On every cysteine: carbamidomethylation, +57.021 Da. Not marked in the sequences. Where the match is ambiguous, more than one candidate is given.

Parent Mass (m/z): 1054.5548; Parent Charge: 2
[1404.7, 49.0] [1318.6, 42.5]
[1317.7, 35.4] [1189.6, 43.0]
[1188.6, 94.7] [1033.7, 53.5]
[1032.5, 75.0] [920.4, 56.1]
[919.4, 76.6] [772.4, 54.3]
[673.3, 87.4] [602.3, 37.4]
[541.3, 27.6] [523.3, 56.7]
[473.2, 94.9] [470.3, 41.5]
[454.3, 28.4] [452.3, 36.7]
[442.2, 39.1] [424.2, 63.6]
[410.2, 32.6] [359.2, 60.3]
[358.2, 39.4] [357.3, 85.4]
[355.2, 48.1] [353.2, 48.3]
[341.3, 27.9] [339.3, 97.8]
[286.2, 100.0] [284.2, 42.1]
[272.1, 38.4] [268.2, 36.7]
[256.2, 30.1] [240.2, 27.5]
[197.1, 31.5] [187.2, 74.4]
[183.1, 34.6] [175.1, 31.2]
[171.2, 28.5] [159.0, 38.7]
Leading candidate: SVVALAYSEGVLFVAENPSR
Match confidence: 99%
Modifications: none; Chemical formula: C95H150N24O30; Calculated mass: 2107.0950 Da; Mass error: +0.0 ppm; Explained intensity: 67%; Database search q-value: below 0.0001; Species: Mycolicibacterium smegmatis
Ion assignments:
159.0,a_2
175.1,y_1
187.2,b_2
268.2,b_3-18
286.2,b_3
339.3,b_4-18
341.3,y_3-18
357.3,b_4
359.2,y_3
452.3,b_5-18
470.3,b_5
473.2,y_4
523.3,b_6-18
541.3,b_6
602.3,y_5
673.3,y_6
772.4,y_7
919.4,y_8
1032.5,y_9
1033.7,y_9 isotope
1188.6,y_11
1317.7,y_12
1404.7,y_13

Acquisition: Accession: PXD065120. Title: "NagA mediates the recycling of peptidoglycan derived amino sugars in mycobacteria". organism=Mycolicibacterium smegmatis. Conditions of this sample: material: whole cells; medium: Middlebrook 7H9; time: mid-exponential phase (OD600 0.8); genotype: nagA deletion mutant. The proteins were cleaved with trypsin. Acquisition instrument: Orbitrap Fusion. Low-resolution MS/MS; allow 0.5 m/z on fragment masses.